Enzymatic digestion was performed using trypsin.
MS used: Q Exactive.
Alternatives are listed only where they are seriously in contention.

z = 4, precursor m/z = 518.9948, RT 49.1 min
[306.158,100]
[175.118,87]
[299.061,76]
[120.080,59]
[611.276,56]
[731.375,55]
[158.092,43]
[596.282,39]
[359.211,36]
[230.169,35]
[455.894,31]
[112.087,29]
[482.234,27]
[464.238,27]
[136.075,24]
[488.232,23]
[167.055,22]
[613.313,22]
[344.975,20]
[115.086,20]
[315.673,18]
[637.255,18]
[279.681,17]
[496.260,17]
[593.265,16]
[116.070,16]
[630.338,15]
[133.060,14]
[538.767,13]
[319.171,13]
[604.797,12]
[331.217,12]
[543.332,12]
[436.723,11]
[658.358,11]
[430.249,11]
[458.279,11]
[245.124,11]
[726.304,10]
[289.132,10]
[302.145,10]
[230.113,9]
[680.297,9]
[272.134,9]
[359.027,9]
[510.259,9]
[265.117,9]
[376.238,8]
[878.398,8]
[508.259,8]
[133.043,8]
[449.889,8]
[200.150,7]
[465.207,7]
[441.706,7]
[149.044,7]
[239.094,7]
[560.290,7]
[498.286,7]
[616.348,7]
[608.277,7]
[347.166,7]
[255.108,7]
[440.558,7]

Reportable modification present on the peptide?
Yes. Modification(s): a TMT 6/10/11-plex tag on the N-terminus and deamidation on N11.

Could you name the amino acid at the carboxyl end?
Arginine, symbol R.

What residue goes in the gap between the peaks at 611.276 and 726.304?
The separation is 115.028, consistent with asparagine (N) with deamidation at residue mass 115.027.

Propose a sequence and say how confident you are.
[+229.1629]-ERDQGGFGDRN[+0.9840]EYGSR
How sure: high, 98%

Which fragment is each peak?
112.087 [immonium R-NH3], 120.080 [immonium F], 136.075 [immonium Y], 158.092 [y1-NH3], 175.118 [y1], 230.169 [tag ion], 245.124 [y2-NH3], 272.134 [RD internal], 302.145 [y3-NH3], 315.673 [b3²⁺], 319.171 [y3], 331.217 [a1], 359.211 [b1], 436.723 [b6²⁺], 441.706 [y7²⁺], 449.889 [b10³⁺], 465.207 [y4-NH3], 482.234 [y4], 488.232 [b11³⁺], 498.286 [b2-NH3], 510.259 [b7²⁺], 538.767 [b8²⁺], 593.265 [y5-H2O], 596.282 [b9²⁺], 611.276 [y5], 613.313 [b3-NH3], 630.338 [b3], 726.304 [y6]

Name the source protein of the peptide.
Far upstream element-binding protein 2 (KHSRP, Q92945), residues 305 to 320.

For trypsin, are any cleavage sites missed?
2 found, after R2 and R10.